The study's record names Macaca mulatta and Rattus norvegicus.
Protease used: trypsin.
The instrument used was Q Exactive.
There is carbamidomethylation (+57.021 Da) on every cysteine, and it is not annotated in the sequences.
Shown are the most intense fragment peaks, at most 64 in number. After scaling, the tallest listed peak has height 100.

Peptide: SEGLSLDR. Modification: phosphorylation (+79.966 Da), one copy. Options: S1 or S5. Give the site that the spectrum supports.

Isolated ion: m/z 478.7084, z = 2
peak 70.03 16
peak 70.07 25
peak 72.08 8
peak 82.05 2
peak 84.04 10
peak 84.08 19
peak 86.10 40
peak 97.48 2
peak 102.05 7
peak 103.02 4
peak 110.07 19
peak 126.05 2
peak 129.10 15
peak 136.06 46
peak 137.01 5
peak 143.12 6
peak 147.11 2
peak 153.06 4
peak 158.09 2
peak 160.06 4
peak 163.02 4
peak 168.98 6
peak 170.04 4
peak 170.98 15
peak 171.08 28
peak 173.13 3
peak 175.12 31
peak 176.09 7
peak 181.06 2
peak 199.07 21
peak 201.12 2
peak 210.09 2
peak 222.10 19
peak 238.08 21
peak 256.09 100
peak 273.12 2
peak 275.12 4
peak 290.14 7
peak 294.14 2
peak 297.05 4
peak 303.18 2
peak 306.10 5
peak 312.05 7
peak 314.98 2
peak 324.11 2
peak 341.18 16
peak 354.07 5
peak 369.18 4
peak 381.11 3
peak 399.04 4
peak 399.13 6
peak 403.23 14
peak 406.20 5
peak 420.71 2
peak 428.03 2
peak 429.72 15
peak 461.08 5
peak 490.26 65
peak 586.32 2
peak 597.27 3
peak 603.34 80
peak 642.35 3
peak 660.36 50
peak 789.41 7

The modification must be on S1, not on S5, to fit y4 at 490.26, y5 at 603.34 and y6 at 660.36. S1 bears the modification, and the peptide is S(ph)EGLSLDR.

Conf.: 0.99
Annotation: 84.04 [imm(E-H2O)]; 86.10 [imm(L/I)]; 102.05 [imm(E)]; 158.09 [y1-NH3]; 173.13 [internal LS-CO]; 175.12 [y1]; 199.07 [b2-H3PO4]; 201.12 [internal LS]; 256.09 [b3-H3PO4]; 273.12 [y2-NH3]; 290.14 [y2]; 297.05 [b2]; 354.07 [b3]; 369.18 [b4-H3PO4]; 403.23 [y3]; 429.72 [precursor-H3PO4^2]; 490.26 [y4]; 586.32 [y5-NH3]; 603.34 [y5]; 642.35 [y6-H2O]; 660.36 [y6]; 789.41 [y7]